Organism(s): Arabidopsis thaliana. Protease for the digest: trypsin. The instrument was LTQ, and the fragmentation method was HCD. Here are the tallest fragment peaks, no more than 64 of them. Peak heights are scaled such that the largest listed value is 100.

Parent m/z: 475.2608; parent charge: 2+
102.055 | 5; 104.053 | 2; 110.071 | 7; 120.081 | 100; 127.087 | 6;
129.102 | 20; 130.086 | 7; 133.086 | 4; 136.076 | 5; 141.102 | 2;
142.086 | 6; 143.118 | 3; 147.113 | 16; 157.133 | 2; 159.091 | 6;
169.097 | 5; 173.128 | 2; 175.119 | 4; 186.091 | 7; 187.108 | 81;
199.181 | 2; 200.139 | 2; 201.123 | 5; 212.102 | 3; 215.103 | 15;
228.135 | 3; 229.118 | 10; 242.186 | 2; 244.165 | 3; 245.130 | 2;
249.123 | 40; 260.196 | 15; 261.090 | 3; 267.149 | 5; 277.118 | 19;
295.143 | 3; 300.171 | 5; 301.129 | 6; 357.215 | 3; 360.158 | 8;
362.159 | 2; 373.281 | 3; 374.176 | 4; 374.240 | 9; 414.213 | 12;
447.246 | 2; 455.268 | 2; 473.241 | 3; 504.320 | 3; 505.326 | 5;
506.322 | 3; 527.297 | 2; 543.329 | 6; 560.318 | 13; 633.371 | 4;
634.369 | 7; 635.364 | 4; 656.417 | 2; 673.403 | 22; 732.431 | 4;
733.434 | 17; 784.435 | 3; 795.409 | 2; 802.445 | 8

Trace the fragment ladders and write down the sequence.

Precursor m/z = 475.2608, charge = 2+, neutral mass = 948.507 Da.

y-ion series, C-terminus onward, starting at 19.018 (water plus a proton):
y1 147.113: +128.095 = K
y2 260.196: +113.083 = L/I
y3 374.240: +114.044 = N
y4 560.318: +186.078 = W
y5 673.403: +113.085 = L/I
y6 802.445: +129.042 = E
End of the y ladder to MH+: 147.07 = F

FELWNLK is the matched peptide, and its calculated mass is 948.507 Da. Caveat: nothing in these steps tells L from I.

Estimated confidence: very strong
Labelled peaks: 147.11 [y1] | 260.20 [y2] | 374.24 [y3] | 560.32 [y4] | 673.40 [y5] | 802.45 [y6] | 277.12 [b2] | 129.10 [y1-H2O] | 130.09 [y1-NH3] | 242.19 [y2-H2O] | 357.22 [y3-NH3] | 784.44 [y6-H2O] | 249.12 [a2] | 200.14 [internal NL-CO] | 228.14 [internal NL] | 300.17 [internal LW] | 301.13 [internal WN] | 414.21 [internal LWN] | 527.30 [internal LWNL] | 102.06 [immonium E] | 120.08 [immonium F] | 159.09 [immonium W]